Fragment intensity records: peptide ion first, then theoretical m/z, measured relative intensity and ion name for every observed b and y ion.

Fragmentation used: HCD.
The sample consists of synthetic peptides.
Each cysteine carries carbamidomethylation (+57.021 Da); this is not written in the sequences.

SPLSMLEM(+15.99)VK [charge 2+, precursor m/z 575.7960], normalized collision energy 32
{147.113, 12} [y1]
{185.092, 63} [b2]
{246.181, 5} [y2]
{298.176, 30} [b3]
{383.696, 1} [y6++]
{385.208, 14} [b4]
{393.217, 14} [y3]
{483.754, 1} [y8++]
{516.249, 3} [b5]
{522.259, 18} [y4]
{532.280, 33} [y9++]
{629.333, 2} [b6]
{635.343, 30} [y5]
{758.375, 2} [b7]
{766.384, 35} [y6]
{853.416, 100} [y7]
{905.411, 1} [b8]
{966.500, 39} [y8]
{1004.479, 1} [b9]
{1063.553, 1} [y9]

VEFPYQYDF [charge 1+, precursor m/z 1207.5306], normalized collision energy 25
{166.086, 1} [y1]
{229.118, 5} [b2]
{281.113, 2} [y2]
{376.187, 5} [b3]
{444.177, 1} [y3]
{473.239, 5} [b4]
{572.235, 11} [y4]
{636.303, 5} [b5]
{735.298, 2} [y5]
{764.361, 28} [b6]
{832.351, 100} [y6]
{927.425, 25} [b7]
{979.420, 59} [y7]
{1042.452, 8} [b8]

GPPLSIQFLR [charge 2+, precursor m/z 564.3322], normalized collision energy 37
{155.081, 35} [b2]
{175.119, 12} [y1]
{252.134, 15} [b3]
{288.203, 2} [y2]
{365.218, 3} [b4]
{435.271, 4} [y3]
{452.250, 2} [b5]
{487.295, 3} [y8++]
{535.821, 5} [y9++]
{563.330, 9} [y4]
{676.414, 18} [y5]
{763.446, 32} [y6]
{876.530, 15} [y7]
{973.583, 100} [y8]